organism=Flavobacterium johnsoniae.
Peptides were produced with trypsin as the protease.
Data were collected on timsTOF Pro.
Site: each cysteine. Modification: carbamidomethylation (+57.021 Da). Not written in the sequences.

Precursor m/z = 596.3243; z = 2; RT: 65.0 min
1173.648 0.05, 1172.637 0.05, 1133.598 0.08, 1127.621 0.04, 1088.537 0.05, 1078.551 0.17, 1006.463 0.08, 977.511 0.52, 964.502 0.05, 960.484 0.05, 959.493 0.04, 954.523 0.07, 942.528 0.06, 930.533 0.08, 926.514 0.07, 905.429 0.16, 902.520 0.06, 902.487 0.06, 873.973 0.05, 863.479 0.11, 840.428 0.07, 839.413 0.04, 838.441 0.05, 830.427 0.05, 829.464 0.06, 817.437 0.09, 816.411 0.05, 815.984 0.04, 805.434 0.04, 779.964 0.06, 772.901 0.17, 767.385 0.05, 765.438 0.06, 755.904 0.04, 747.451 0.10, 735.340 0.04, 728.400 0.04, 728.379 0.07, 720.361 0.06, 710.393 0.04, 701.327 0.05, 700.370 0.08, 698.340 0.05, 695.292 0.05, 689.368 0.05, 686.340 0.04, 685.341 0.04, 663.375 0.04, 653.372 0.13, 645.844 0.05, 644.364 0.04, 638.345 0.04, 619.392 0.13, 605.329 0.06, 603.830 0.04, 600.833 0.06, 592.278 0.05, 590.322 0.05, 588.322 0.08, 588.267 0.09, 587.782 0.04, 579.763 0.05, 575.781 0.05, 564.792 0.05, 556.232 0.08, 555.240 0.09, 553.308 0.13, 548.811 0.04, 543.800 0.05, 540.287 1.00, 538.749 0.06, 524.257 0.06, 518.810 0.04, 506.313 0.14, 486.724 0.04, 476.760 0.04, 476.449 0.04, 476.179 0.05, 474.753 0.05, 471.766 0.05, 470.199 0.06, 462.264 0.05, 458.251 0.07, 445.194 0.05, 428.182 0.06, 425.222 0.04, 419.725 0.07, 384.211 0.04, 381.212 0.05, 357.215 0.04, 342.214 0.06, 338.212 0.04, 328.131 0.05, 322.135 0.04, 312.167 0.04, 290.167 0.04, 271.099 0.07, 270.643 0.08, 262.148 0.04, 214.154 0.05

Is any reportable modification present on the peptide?
Negative.

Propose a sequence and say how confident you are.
{"LTDDQIFALR": "confident"}

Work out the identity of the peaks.
| m/z | ion |
|---|---|
| 342.21 | y3-NH3 |
| 445.19 | b4 |
| 506.31 | y4 |
| 555.24 | b5-H2O |
| 556.23 | b5-NH3 |
| 619.39 | y5 |
| 686.34 | b6 |
| 747.45 | y6 |
| 959.49 | y8-H2O |
| 960.48 | y8-NH3 |
| 977.51 | y8 |
| 1078.55 | y9 |